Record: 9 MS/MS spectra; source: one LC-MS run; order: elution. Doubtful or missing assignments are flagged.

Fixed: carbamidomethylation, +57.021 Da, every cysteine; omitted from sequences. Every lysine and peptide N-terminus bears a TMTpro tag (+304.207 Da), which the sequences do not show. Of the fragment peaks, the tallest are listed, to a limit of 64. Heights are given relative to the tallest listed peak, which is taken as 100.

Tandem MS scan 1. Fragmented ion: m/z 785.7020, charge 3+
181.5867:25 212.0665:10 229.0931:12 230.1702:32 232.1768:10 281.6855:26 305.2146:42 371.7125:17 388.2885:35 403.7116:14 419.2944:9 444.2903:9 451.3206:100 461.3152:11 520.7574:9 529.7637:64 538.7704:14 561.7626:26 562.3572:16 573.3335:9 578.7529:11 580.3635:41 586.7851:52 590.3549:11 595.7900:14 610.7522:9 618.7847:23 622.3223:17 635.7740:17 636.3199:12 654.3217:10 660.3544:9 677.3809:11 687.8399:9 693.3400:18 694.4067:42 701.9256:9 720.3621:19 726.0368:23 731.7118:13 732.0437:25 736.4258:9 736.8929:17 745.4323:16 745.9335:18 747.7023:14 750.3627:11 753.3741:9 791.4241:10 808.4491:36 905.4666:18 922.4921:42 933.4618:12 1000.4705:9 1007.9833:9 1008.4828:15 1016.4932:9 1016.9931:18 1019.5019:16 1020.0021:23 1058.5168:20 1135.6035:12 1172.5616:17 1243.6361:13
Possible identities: {"REM(+15.99)S(+79.97)SNDNVNNNEK": 0.95, "REM(+15.99)SS(+79.97)NDNVNNNEK": 0.05}
Localization is not certain.
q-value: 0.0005
Measured neutral mass: 2354.084 Da
Fragment matches for the first candidate: 305.21 (intact tag), 403.71 (b4-H3PO4^2), 451.32 (y1), 461.32 (b1), 561.76 (b7-H3PO4^2), 573.33 (b2-NH3), 580.36 (y2), 590.35 (b2), 610.75 (b7^2), 618.78 (b8-H3PO4^2), 677.38 (y3-NH3), 694.41 (y3), 720.36 (b3-NH3), 791.42 (y4-NH3), 808.45 (y4), 905.47 (y5-NH3), 922.49 (y5), 1135.60 (y7)

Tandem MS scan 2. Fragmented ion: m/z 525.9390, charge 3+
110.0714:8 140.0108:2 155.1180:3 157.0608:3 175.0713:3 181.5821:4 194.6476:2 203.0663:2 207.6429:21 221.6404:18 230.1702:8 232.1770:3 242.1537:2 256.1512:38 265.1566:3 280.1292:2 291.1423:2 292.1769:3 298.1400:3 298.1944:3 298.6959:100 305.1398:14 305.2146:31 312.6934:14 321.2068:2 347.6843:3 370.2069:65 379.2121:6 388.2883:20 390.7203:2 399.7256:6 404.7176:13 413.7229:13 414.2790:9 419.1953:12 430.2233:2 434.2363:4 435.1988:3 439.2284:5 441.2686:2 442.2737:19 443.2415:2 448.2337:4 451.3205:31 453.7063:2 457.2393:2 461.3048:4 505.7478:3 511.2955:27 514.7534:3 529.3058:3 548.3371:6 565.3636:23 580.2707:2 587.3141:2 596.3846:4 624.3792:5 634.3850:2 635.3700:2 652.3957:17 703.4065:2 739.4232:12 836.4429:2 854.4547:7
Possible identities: {"HS(+79.97)LDSSNK": 0.99}
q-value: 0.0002
Measured neutral mass: 1574.795 Da
Fragment matches: 110.07 (immonium H), 157.06 (internal SS-H2O), 175.07 (internal SS), 203.07 (internal DS), 221.64 (b1^2), 256.15 (b2-H3PO4^2), 305.14 (b2^2), 305.21 (intact tag), 312.69 (b3-H3PO4^2), 370.21 (b4-H3PO4^2), 413.72 (b5-H3PO4^2), 414.28 (a1), 419.20 (b4^2), 442.27 (b1), 451.32 (y1), 453.71 (b5-H2O^2), 457.24 (b6-H3PO4^2), 511.30 (b2-H3PO4), 548.34 (y2-NH3), 565.36 (y2), 624.38 (b3-H3PO4), 634.39 (y3-H2O), 635.37 (y3-NH3), 652.40 (y3), 739.42 (y4), 836.44 (y5-H2O), 854.45 (y5)

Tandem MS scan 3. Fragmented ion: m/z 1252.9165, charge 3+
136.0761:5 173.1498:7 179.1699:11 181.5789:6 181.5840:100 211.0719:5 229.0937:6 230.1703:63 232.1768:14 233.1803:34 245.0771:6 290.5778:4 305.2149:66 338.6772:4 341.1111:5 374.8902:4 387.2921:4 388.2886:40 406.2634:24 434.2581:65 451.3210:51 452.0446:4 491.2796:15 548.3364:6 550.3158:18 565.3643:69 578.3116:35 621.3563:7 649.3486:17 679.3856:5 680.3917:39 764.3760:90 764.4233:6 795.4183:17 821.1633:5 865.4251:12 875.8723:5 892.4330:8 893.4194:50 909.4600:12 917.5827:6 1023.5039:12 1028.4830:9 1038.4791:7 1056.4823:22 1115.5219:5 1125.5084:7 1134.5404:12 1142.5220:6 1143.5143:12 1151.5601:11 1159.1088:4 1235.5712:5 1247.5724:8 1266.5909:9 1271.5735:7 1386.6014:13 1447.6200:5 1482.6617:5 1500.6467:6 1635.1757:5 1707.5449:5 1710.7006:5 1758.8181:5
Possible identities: {"EGSADEYSQDNNNNKTDDQNNDDNK": 0.99}
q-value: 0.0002
Measured neutral mass: 3755.728 Da
Fragment matches: 136.08 (immonium Y), 229.09 (internal NN), 245.08 (internal DE), 305.21 (intact tag), 406.26 (a1), 434.26 (b1), 451.32 (y1), 491.28 (b2), 548.34 (y2-NH3), 550.32 (a3), 565.36 (y2), 578.31 (b3), 621.36 (a4), 649.35 (b4), 680.39 (y3), 764.38 (b5), 795.42 (y4), 865.43 (a6), 892.43 (y5-NH3), 893.42 (b6), 909.46 (y5), 1023.50 (y6), 1028.48 (a7), 1038.48 (b7-H2O), 1056.48 (b7), 1115.52 (a8), 1125.51 (b8-H2O), 1134.54 (y7-NH3), 1143.51 (b8), 1151.56 (y7), 1266.59 (y8), 1271.57 (b9), 1386.60 (b10), 1482.66 (y10), 1500.65 (b11)

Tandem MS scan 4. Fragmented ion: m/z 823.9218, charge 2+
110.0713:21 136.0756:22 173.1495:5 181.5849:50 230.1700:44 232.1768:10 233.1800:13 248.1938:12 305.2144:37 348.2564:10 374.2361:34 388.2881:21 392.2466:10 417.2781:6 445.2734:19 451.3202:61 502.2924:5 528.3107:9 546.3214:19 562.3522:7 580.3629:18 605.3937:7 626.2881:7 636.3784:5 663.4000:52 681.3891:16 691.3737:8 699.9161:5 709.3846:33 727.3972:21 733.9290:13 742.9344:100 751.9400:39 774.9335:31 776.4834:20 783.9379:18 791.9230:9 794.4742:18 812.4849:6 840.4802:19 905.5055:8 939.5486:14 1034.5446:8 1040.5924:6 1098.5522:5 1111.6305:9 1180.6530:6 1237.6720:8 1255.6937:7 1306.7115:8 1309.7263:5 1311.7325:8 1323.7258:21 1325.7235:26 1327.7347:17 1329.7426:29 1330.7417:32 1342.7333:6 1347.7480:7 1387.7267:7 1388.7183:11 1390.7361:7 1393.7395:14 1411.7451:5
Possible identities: {"S(+79.97)ATYIM(+15.99)EK": 0.70, "SAT(+79.97)YIM(+15.99)EK": 0.30}
Localization is not certain.
Measured neutral mass: 1645.829 Da
Fragment matches for the first candidate: 136.08 (immonium Y), 305.21 (intact tag), 445.27 (b2-H3PO4), 451.32 (y1), 546.32 (b3-H3PO4), 562.35 (y2-H2O), 580.36 (y2), 626.29 (b3-H2O), 663.40 (y3-CH4SO), 709.38 (b4-H3PO4), 727.40 (y3), 774.93 (parent-H3PO4^2), 776.48 (y4-CH4SO), 791.92 (parent-CH4SO^2), 840.48 (y4), 939.55 (y5-CH4SO), 1040.59 (y6-CH4SO), 1098.55 (b7-H3PO4), 1111.63 (y7-CH4SO)

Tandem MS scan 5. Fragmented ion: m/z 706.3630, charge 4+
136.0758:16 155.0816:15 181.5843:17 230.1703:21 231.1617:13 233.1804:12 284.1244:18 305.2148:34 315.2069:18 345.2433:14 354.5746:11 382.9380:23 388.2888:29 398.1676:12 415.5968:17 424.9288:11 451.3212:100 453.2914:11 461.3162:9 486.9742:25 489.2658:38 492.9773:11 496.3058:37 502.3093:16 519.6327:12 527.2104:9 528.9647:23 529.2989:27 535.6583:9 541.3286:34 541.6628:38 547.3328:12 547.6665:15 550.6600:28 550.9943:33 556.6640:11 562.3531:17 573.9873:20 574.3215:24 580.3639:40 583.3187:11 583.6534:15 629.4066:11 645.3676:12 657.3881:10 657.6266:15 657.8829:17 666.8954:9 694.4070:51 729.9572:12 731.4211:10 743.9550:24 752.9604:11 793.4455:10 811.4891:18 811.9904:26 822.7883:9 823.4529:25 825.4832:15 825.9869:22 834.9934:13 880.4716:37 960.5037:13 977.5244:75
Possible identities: {"RVS(+79.97)KISNEY(+79.97)PGENEK": 0.70, "RVS(+79.97)KIS(+79.97)NEYPGENEK": 0.20, "RVSKIS(+79.97)NEY(+79.97)PGENEK": 0.05}
Localization is not certain.
Measured neutral mass: 2821.423 Da
Fragment matches for the first candidate: 136.08 (immonium Y), 231.16 (b1^2), 284.12 (internal PGE), 305.21 (intact tag), 315.21 (b3-H3PO4^2), 398.17 (internal PGEN), 424.93 (b5^3), 451.32 (y1), 461.32 (b1), 489.27 (y6^2), 527.21 (internal PGENE), 562.35 (y2-H2O), 580.36 (y2), 629.41 (b3-H3PO4), 694.41 (y3), 752.96 (b8-H3PO4^2), 823.45 (y4), 880.47 (y5), 960.50 (y6-NH3), 977.52 (y6)

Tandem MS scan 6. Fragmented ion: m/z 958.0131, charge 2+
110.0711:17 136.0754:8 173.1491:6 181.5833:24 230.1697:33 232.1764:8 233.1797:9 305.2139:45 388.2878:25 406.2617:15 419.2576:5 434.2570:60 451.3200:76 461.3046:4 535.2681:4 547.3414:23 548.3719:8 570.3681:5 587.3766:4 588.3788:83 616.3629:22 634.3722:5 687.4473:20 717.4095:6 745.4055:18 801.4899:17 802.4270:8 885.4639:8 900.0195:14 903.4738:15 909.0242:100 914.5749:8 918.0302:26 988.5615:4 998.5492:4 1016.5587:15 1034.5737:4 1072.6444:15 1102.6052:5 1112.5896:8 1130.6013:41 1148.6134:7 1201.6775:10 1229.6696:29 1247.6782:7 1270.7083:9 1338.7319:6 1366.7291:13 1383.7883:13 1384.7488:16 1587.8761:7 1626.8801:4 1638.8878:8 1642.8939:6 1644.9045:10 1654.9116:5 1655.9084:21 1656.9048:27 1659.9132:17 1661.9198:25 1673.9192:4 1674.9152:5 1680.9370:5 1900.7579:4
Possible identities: {"ELS(+79.97)EGTLNVHK": 0.98}
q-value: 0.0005
Measured neutral mass: 1914.012 Da
Fragment matches: 110.07 (immonium H), 305.21 (intact tag), 406.26 (a1), 434.26 (b1), 451.32 (y1), 547.34 (b2), 570.37 (y2-H2O), 588.38 (y2), 616.36 (b3-H3PO4), 687.45 (y3), 745.41 (b4-H3PO4), 801.49 (y4), 802.43 (b5-H3PO4), 903.47 (b6-H3PO4), 909.02 (parent-H3PO4^2), 914.57 (y5), 1016.56 (b7-H3PO4), 1072.64 (y7), 1130.60 (b8-H3PO4), 1201.68 (y8), 1229.67 (b9-H3PO4), 1270.71 (y9-H3PO4), 1366.73 (b10-H3PO4), 1383.79 (y10-H3PO4)

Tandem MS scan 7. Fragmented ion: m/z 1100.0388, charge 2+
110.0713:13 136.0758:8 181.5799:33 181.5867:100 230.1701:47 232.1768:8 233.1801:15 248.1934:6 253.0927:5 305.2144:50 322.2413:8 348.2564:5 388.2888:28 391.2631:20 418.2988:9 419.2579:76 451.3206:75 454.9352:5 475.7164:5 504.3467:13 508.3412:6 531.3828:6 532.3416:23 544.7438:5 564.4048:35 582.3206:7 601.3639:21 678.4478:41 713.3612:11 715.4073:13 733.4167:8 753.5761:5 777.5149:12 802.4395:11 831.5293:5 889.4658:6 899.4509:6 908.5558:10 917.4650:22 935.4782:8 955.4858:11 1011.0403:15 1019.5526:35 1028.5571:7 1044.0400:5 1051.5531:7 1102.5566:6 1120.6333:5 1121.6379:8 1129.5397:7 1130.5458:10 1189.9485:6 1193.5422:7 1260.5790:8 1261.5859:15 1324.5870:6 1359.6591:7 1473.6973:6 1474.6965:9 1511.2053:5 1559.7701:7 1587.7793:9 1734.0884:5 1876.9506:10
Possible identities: {"NISNS(+79.97)DM(+15.99)EMVNLK": 0.80, "NIS(+79.97)NSDM(+15.99)EMVNLK": 0.15}
Localization is not certain.
Measured neutral mass: 2198.063 Da
Fragment matches for the first candidate: 305.21 (intact tag), 391.26 (a1), 419.26 (b1), 451.32 (y1), 504.35 (a2), 532.34 (b2), 564.40 (y2), 601.36 (b3-H2O), 678.45 (y3), 715.41 (b4-H2O), 733.42 (b4), 777.51 (y4), 802.44 (b5-H3PO4), 908.56 (y5), 917.47 (b6-H3PO4), 1120.63 (y7-CH4SO), 1193.54 (b8-H3PO4), 1324.59 (b9-H3PO4)

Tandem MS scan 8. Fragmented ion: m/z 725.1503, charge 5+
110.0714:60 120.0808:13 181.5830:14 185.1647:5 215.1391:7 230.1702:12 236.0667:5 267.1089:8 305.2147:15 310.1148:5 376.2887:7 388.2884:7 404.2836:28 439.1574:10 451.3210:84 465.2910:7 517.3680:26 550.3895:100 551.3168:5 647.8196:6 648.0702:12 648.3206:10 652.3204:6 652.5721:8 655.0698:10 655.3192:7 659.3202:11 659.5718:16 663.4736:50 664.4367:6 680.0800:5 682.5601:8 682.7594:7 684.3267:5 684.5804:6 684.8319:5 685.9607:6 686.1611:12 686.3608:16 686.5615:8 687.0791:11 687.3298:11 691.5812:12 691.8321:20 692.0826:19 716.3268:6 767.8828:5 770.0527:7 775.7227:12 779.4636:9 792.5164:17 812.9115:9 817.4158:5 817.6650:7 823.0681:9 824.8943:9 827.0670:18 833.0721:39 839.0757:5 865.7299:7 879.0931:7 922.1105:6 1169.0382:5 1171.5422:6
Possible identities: {"VLFDS(+79.97)S(+79.97)SEREDDEKDGDHEIVK": 0.40, "VLFDS(+79.97)SS(+79.97)EREDDEKDGDHEIVK": 0.30, "VLFDSS(+79.97)S(+79.97)EREDDEKDGDHEIVK": 0.20}
Localization is not certain.
Measured neutral mass: 3620.715 Da
Fragment matches for the first candidate: 110.07 (immonium H), 120.08 (immonium F), 267.11 (internal HE), 305.21 (intact tag), 310.11 (internal GDH), 376.29 (a1), 404.28 (b1), 439.16 (internal GDHE), 451.32 (y1), 465.29 (y5^2), 517.37 (b2), 550.39 (y2), 551.32 (y7^2), 663.47 (y3), 664.44 (b3), 779.46 (b4), 792.52 (y4)

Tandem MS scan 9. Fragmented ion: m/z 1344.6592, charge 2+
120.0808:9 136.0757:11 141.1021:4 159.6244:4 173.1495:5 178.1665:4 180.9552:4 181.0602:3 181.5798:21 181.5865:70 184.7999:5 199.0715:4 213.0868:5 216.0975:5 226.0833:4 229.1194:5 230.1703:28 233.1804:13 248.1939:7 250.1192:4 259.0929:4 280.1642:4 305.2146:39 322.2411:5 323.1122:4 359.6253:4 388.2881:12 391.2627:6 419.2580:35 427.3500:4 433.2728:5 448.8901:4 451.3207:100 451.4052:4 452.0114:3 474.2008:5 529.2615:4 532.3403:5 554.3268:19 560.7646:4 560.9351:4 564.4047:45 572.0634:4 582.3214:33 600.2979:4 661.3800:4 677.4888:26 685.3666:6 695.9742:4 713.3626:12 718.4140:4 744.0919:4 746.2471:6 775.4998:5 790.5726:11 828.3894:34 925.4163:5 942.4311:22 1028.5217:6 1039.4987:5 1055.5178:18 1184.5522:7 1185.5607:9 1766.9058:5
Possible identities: {"NYMDNLES(+79.97)STEDDIIIK": 0.45, "NYMDNLESS(+79.97)TEDDIIIK": 0.35, "NYMDNLESST(+79.97)EDDIIIK": 0.20}
Localization is not certain.
Measured neutral mass: 2687.304 Da
Fragment matches for the first candidate: 136.08 (immonium Y), 229.12 (internal DI), 305.21 (intact tag), 391.26 (a1), 419.26 (b1), 451.32 (y1), 474.20 (internal MDNL), 554.33 (a2), 564.40 (y2), 582.32 (b2), 677.49 (y3), 685.37 (a3), 713.36 (b3), 790.57 (y4), 828.39 (b4), 942.43 (b5), 1055.52 (b6), 1184.55 (b7), 1185.56 (b7 M+1)

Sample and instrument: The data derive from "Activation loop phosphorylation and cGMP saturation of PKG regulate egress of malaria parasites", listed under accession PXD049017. The specimen is from Plasmodium falciparum 3D7. Experimental condition: strain: 3D7; material: schizonts; treatment: compound 2 for 2 h then washout for 15 min; extract: phosphopeptides (SMOAC TiO2 and Fe-NTA), high pH reversed-phase fraction; tmt mix: PKG-GFP control, pkg T695A and pkg T695E lines (rapamycin treated), 3 biological x 2 technical replicates; fraction: 4. Protease used: trypsin. For these measurements the instrument was Orbitrap Eclipse and fragmentation was done by HCD.